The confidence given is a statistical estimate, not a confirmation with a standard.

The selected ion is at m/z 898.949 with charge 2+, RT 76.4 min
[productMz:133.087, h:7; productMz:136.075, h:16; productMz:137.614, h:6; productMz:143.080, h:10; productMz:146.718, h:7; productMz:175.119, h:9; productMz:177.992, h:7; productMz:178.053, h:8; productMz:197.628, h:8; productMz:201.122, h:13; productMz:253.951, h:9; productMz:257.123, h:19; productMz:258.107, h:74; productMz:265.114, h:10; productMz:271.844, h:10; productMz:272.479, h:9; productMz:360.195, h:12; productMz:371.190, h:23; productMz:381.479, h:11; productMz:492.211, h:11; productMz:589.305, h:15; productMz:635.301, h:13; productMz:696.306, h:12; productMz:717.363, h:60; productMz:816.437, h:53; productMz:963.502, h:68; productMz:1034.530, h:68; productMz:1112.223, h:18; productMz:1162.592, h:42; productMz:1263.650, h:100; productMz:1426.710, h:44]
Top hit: AAN[+0.9840]LYTQAFVQNTQAR, 0.95
Chemical formula: C78H121N23O26 | Intensity explained: 77% | Cleavages seen: 11 of 15 | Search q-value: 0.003 | Measured neutral mass: 1795.883 Da | Stretches of unproven order: N12-A15
Identified fragments: 1263.650 is y11, 258.107 is b3, 963.502 is y8, 1034.530 is y9, 717.363 is y6, 816.437 is y7, 1426.710 is y12, 1162.592 is y10, 371.190 is b4, 136.075 is imm Y, 589.305 is y5, 635.301 is b6, 143.080 is b2, 175.119 is y1

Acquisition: Experimental condition: organism: bacterioplankton community (unclassified bacteria); material: seawater, 0.2-3 µm filter fraction (free-living bacteria); setting: coastal North Sea, 1 m depth, spring phytoplankton bloom; time: sampling day 7; time of day: 9 pm (late); fraction: gel slice 20. Peptides were generated by digestion with trypsin. Data were collected with HCD fragmentation on Q Exactive.